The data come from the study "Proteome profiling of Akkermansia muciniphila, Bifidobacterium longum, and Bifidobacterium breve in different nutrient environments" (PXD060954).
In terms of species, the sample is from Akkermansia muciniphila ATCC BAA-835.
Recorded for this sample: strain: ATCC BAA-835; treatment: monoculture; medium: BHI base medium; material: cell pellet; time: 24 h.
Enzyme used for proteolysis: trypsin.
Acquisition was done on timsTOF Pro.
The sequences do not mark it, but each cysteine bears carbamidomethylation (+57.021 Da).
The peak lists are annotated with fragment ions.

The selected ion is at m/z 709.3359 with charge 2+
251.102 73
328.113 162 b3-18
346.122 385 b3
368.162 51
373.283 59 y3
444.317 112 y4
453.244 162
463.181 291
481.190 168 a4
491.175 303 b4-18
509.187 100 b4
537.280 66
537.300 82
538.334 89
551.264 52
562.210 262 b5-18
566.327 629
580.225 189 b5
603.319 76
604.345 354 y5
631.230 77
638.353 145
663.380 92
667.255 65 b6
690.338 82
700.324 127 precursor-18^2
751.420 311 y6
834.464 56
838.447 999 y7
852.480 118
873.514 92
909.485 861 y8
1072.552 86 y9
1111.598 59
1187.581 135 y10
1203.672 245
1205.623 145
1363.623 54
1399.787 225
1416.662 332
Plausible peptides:
- ETDYASFCALLK (prob. 99%)
Chemical formula: C63H96N14O21S; Monoisotopic mass: 1416.6595 Da; Precursor error: -1.6 ppm; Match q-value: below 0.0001; Order not fixed by the main ion series: E1-T2, L10-K12